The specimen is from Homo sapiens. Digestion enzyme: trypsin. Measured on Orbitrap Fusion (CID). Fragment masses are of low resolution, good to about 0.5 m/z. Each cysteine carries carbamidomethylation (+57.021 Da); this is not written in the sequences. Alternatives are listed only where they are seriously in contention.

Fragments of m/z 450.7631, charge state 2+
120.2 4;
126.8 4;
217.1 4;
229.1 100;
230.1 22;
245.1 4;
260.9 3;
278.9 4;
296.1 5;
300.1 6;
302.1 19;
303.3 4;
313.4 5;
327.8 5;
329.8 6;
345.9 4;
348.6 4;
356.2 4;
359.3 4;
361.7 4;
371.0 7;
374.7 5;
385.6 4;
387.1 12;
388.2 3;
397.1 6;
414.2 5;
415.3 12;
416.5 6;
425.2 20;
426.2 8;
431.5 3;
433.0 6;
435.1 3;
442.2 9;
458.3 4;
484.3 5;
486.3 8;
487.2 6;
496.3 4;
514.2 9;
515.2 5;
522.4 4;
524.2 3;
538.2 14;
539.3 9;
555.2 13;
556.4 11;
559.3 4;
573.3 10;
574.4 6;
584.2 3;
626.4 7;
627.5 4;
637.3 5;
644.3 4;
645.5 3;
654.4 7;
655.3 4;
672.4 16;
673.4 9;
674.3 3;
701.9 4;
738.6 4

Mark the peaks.
120.2 [imm. F], 229.1 [y2], 300.1 [y3], 302.1 [b3], 387.1 [y4], 388.2 [y4 M+1], 415.3 [b4], 496.3 [b5-H2O], 514.2 [b5], 573.3 [a6], 654.4 [b7-H2O], 655.3 [b7-H2O M+1], 672.4 [b7], 673.4 [b7 M+1]

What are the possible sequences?
GPFLVSAPL
ID confidence: 99%
Other candidates: none

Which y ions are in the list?
y2, y3 and y4.

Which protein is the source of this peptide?
Chromodomain-helicase-DNA-binding protein 3 (CHD3, Q12873), residues 786 to 794; it is shared, with other genes numbering 1.

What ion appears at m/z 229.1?
The peak at m/z 229.1 is y2: the last 2 residues (PL), charge 1+.

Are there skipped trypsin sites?
None were missed.